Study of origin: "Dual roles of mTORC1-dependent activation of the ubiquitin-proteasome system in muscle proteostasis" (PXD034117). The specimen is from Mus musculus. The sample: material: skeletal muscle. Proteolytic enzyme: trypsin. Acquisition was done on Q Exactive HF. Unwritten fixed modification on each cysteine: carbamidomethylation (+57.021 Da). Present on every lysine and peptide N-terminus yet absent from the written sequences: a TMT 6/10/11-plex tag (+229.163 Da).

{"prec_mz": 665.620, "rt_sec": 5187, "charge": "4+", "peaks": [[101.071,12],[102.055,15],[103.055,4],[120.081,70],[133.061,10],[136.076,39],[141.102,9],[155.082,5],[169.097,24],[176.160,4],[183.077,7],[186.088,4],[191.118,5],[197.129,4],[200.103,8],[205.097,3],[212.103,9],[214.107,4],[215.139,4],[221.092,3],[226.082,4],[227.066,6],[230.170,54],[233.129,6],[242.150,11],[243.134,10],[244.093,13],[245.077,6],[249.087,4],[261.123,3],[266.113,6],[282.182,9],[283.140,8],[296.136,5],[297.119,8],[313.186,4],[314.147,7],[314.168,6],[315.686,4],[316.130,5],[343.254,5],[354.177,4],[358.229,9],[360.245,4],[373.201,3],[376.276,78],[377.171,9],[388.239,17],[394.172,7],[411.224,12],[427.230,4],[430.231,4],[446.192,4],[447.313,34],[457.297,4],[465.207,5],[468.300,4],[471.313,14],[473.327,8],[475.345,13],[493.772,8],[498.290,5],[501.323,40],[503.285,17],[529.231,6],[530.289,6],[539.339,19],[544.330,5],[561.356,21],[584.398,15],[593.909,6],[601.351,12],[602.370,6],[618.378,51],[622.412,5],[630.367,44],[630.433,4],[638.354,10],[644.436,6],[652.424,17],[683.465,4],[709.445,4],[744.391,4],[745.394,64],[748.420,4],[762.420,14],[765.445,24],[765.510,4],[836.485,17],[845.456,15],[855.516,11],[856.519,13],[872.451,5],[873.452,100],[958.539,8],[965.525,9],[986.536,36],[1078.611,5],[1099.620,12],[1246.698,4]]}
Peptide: GTLEDQIIQANPALEAFGNAK with an M+1 precursor
How sure: 80%
Competing matches: GTLEDQIISANPLLEAFGNAK, 10%
More than one peptide fits the precursor and some of the fragments.
Labelled peaks for the leading candidate: 376.276 is y1 | 447.313 is y2 | 561.356 is y3 | 618.378 is y4 | 765.445 is y5 | 836.485 is y6 | 965.525 is y7 | 1078.611 is y8 | 1246.698 is y10 | 388.239 is b2 | 501.323 is b3 | 630.367 is b4 | 745.394 is b5 | 873.452 is b6 | 986.536 is b7 | 1099.620 is b8 | 544.330 is y3-17 | 601.351 is y4-17 | 748.420 is y5-17 | 360.245 is a2 | 473.327 is a3 | 602.370 is a4 | 845.456 is a6 | 958.539 is a7 | 141.102 is int(PA-28) | 169.097 is int(PA) | 186.088 is int(AN) | 197.129 is int(TL-18) | 200.103 is int(QA) | 205.097 is int(FG) | 212.103 is int(NP) | 215.139 is int(TL) | 227.066 is int(ED-18) | 242.150 is int(QI) | 243.134 is int(LE) | 244.093 is int(DQ) | 245.077 is int(ED) | 282.182 is int(PAL) | 283.140 is int(ANP) | 313.186 is int(IQA) | 314.147 is int(QAN) | 354.177 is int(ANPA) | 411.224 is int(PALE) | 427.230 is int(IQAN) | 101.071 is immonium Q | 102.055 is immonium E | 120.081 is immonium F | 230.170 is whole tag
Another precursor seems to contribute: QILVGDIGDTVEDPYTSFVK, 4+, precursor 664.37. Ions: 471.313 is b2 | 475.345 is y2 | 584.398 is b3 | 622.412 is y3 | 683.465 is b4 | 709.445 is y4 | 855.516 is b6